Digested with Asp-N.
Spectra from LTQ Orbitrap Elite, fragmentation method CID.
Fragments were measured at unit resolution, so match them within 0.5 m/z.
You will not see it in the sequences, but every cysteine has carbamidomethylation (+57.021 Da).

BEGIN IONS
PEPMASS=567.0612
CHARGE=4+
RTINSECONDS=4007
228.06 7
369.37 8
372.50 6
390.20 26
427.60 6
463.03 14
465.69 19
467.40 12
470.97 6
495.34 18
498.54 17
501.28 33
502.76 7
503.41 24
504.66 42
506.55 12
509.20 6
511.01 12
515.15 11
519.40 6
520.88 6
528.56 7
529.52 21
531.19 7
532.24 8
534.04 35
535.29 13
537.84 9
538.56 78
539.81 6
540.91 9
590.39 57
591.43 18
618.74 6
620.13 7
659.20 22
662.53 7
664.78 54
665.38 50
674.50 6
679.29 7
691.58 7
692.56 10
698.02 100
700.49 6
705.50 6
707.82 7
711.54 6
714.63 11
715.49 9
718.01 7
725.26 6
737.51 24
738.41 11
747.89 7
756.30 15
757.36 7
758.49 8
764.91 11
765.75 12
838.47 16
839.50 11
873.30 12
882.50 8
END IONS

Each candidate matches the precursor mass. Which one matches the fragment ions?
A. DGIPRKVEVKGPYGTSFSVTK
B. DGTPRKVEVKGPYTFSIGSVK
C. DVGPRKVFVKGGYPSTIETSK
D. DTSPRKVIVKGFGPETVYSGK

B

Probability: 99%
Fragment assignments: y4 390.20; y9^2 501.28; y5 503.41; y14^3 504.66; b5-H2O 509.20; y15^3 537.84; y6 590.39; y6+i 591.43; y18^3 664.78; b13^2 714.63; y7 737.51; y7+i 738.41; b14^2 764.91; y8 838.47